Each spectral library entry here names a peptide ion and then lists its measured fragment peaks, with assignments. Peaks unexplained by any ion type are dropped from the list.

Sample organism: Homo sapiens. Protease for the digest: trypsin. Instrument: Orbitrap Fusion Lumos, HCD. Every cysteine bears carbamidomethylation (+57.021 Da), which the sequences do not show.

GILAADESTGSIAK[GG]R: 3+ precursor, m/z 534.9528
143.081|5.3 internal AA,
143.117|100.0 a2+,
157.133|12.4 internal LA-CO,
159.076|4.3 internal TG,
171.112|32.2 b2+,
175.118|16.5 y1+,
185.128|21.2 internal LA,
187.071|10.5 internal AD,
217.081|5.0 internal ES,
245.076|14.7 internal DE,
256.166|3.8 internal LAA,
258.108|13.1 internal AAD,
284.197|24.6 b3+,
314.099|4.4 internal DES-H2O,
316.113|10.5 internal ADE,
332.108|6.0 internal DES,
355.232|4.2 b4+,
387.151|9.2 internal AADE,
403.148|4.2 internal ADES,
414.738|3.7 y7-H2O++,
417.257|13.0 y2+,
467.260|7.4 y8++,
488.294|58.4 y3+,
522.774|3.7 y9-H2O++,
580.289|4.6 y10-H2O++,
589.294|20.3 y10++,
601.377|22.6 y4+,
615.808|5.6 y11-H2O++,
624.814|17.3 y11++,
660.333|22.0 y12++,
688.409|26.2 y5+,
716.873|11.7 y13++,
745.431|88.9 y6+,
828.463|3.8 y7-H2O+,
846.478|51.1 y7+,
915.496|5.9 y8-H2O+,
933.509|62.3 y8+,
1044.538|3.8 y9-H2O+,
1062.548|18.9 y9+,
1177.580|19.4 y10+,
1248.616|11.7 y11+
Est. probability: 99%